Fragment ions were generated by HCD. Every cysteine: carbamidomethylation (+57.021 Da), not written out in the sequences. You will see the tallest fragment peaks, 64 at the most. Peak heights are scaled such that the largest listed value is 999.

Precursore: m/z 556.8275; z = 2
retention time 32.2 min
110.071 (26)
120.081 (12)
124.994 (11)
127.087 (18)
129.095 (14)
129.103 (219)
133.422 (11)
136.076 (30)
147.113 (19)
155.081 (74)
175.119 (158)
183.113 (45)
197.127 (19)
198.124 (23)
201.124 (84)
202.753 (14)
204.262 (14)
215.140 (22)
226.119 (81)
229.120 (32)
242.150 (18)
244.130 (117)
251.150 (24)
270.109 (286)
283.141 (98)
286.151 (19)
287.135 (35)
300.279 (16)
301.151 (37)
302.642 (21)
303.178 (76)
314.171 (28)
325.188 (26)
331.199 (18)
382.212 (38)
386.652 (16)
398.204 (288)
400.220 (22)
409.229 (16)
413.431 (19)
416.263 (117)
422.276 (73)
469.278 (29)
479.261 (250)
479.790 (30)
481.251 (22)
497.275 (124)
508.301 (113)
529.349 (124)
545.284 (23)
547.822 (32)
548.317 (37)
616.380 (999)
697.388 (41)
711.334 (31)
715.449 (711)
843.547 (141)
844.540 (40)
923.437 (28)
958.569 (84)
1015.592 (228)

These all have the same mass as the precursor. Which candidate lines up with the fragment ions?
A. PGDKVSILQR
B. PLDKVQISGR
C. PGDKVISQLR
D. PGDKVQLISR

The answer is A.

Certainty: 99%
Fragment matches: [(127.087, "a2"), (155.081, "b2"), (175.119, "y1"), (183.113, "internal SI-H2O"), (201.124, "internal SI"), (242.150, "internal LQ"), (244.130, "internal DK"), (270.109, "b3"), (286.151, "y2-NH3"), (301.151, "internal GDK"), (303.178, "y2"), (398.204, "b4"), (400.220, "internal GDKV"), (416.263, "y3"), (422.276, "y7++"), (469.278, "a5"), (479.261, "b5-H2O"), (479.790, "y8++"), (497.275, "b5"), (508.301, "y9++"), (529.349, "y4"), (547.822, "p-H2O++"), (548.317, "p-NH3++"), (616.380, "y5"), (697.388, "b7"), (715.449, "y6"), (843.547, "y7"), (958.569, "y8"), (1015.592, "y9")]